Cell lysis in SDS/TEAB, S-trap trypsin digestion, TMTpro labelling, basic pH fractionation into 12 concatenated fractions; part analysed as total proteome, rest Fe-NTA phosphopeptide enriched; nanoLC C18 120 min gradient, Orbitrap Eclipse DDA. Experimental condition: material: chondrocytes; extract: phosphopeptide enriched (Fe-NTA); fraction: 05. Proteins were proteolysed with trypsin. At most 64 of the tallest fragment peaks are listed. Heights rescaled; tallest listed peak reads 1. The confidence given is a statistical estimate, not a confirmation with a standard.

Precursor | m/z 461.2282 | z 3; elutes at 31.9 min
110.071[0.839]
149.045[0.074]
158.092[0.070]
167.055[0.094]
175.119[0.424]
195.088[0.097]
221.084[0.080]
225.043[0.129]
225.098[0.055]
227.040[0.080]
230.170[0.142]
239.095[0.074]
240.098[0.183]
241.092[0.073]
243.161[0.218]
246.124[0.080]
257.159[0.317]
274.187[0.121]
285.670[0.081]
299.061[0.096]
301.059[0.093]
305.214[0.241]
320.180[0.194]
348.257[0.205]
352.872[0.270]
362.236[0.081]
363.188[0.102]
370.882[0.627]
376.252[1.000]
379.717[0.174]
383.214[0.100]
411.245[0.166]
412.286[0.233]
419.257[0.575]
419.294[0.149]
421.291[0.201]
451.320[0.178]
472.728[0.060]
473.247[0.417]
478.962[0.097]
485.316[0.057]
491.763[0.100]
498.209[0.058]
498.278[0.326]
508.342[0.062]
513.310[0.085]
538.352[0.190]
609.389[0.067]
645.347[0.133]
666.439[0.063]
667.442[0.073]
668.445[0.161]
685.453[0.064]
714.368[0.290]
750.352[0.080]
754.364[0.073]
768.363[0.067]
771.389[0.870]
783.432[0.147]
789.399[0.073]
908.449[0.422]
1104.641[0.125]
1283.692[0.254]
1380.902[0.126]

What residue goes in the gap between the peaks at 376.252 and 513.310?
Gap 137.058: histidine (H), residue mass 137.059.

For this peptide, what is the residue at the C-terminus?
Arginine, i.e. R.

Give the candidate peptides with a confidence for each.
[TMTpro]-AHGS[Phospho]FSHVR
Probability correct: 99%

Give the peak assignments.
imm. H 110.07, y1-NH3 158.09, y1 175.12, internal-HG 195.09, internal-SH 225.10, b2++ 257.16, y2 274.19, b3++ 285.67, cleaved tag 305.21, b4-H3PO4++ 320.18, a1 348.26, b1 376.25, y3 411.25, a2 485.32, y4 498.28, b2 513.31, y5 645.35, y6-H3PO4 714.37, y7-H3PO4 771.39, y8-H3PO4 908.45